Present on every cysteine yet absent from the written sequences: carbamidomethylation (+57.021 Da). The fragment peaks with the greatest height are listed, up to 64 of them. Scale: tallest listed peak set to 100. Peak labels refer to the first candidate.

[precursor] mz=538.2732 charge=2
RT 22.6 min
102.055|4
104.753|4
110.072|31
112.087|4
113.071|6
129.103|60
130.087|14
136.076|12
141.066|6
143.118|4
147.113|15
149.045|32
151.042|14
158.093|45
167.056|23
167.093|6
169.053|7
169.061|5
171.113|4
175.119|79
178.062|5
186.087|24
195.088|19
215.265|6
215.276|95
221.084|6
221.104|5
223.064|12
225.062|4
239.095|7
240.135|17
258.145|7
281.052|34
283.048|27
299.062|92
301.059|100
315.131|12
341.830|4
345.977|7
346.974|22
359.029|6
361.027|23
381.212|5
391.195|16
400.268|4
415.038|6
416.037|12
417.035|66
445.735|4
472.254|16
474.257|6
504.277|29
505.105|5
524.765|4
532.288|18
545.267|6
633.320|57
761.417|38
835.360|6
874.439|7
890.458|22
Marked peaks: {"175.12": "y1 +R", "391.20": "y3 +TD", "504.28": "y4 +L", "633.32": "y5 +E", "761.42": "y6 +K", "381.21": "y6(2+)", "890.46": "y7 +E", "445.74": "y7(2+)", "186.09": "b2 +NA", "315.13": "b3 +E", "169.06": "b2-17", "158.09": "a2", "102.06": "E immonium", "112.09": "R-17 immonium"}
Proposed sequence: NAEKELTDR - 99%
Modifications: none; Theoretical neutral mass: 1074.5306 Da; Precursor mass error: +1.2 ppm; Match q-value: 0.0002; Species: Homo sapiens; Stretches of unproven order: N1-A2, T7-D8

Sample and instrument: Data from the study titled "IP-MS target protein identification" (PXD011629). Sample details: material: SDS-PAGE gel band of immunoprecipitate; treatment: immunoprecipitation with monoclonal antibody; extract: antibody pull-down, in-gel digest. Proteolysis: trypsin. Frag. method: HCD.